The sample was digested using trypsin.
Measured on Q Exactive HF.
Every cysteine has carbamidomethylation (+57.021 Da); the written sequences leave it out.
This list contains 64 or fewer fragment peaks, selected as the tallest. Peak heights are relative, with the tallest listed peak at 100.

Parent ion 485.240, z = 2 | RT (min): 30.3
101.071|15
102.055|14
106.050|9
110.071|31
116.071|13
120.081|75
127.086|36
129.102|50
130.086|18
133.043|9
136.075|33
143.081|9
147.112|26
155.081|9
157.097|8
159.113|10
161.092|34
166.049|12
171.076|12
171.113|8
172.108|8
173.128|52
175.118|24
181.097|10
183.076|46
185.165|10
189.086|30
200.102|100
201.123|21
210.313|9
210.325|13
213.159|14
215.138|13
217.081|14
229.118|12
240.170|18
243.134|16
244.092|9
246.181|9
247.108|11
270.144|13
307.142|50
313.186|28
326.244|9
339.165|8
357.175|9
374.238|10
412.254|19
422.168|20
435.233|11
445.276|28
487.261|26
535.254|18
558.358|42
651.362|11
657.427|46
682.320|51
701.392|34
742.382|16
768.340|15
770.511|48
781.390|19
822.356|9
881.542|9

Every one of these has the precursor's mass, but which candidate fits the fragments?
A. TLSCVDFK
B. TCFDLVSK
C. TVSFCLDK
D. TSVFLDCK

Best fit: D

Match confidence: very strong, 99%
Matched peaks: 147.112: y1, 307.142: y2, 422.168: y3, 535.254: y4, 682.320: y5, 781.390: y6, 189.086: b2, 129.102: y1-H2O, 130.086: y1-NH3, 171.076: b2-H2O, 270.144: b3-H2O, 161.092: a2, 120.081: imm. F, 133.043: imm. C(cam)
Probably co-isolated: AQIVIAQVK/2 at m/z 485.31, with 200.102: b2, 246.181: y2, 313.186: b3, 374.238: y3, 412.254: b4, 445.276: y4, 558.358: y5, 657.427: y6, 770.511: y7